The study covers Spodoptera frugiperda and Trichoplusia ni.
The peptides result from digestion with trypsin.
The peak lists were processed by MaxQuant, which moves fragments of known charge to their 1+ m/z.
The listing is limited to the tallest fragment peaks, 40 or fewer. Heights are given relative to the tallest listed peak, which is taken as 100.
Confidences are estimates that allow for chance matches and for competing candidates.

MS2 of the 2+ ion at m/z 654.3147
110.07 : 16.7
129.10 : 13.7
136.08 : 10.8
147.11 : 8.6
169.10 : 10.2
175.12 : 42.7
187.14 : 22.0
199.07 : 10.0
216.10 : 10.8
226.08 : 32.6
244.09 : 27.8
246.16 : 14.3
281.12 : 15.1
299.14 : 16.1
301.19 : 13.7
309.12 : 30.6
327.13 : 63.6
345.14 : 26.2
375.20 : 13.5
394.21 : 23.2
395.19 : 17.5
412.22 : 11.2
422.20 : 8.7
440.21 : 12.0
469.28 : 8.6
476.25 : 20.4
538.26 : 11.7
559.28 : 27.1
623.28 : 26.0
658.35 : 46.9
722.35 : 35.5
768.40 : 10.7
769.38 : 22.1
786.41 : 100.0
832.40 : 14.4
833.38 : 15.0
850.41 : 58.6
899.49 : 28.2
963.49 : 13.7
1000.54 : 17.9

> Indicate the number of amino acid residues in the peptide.
11 residues.

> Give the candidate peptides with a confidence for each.
* ENTIQVM(ox)TAER [99%]

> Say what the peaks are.
175.12 → y1
216.10 → a2
226.08 → b2-H2O
244.09 → b2
327.13 → b3-H2O
345.14 → b3
375.20 → y3
440.21 → b4-H2O
476.25 → y4
559.28 → y5-CH4SO
623.28 → y5
658.35 → y6-CH4SO
722.35 → y6
786.41 → y7-CH4SO
833.38 → y7-NH3
850.41 → y7
899.49 → y8-CH4SO
963.49 → y8
1000.54 → y9-CH4SO

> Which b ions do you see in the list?
b2 and b3.